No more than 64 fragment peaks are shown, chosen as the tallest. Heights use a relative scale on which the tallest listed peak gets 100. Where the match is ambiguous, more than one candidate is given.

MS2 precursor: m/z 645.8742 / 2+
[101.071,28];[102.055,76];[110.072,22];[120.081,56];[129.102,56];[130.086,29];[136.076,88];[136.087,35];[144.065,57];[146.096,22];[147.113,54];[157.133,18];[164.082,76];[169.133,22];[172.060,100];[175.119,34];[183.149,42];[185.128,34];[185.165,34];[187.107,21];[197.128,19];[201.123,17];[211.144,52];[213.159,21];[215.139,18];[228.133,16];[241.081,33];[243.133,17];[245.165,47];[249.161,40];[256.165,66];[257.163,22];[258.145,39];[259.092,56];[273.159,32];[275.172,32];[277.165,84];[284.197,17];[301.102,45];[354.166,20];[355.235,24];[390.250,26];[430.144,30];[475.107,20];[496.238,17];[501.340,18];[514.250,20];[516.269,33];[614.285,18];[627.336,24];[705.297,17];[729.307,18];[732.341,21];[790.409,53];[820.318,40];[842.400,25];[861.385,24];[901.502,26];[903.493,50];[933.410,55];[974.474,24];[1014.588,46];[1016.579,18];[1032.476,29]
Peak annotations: b2 277.17 | E immonium 102.06 | b1 164.08 | y1-H2O 129.10 | y1 147.11 | b7 790.41 | b8 903.49 | y9 1014.59 | y2-NH3 258.15 | a1 136.09 | y2 275.17 | y1-NH3 130.09 | Q immonium 101.07 | y8 901.50 | b3 390.25 | int. LLQ 355.24 | H immonium 110.07 | y2-H2O 257.16 | b9 1016.58 | y4 501.34 | int. LLG 284.20
Proposed peptide: (+26.02)-HLLGVEDLLQK, 0.80

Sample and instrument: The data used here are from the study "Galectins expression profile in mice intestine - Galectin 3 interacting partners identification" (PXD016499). The sample was obtained from Mus musculus. Protein digestion was performed with trypsin. Fragmented by HCD.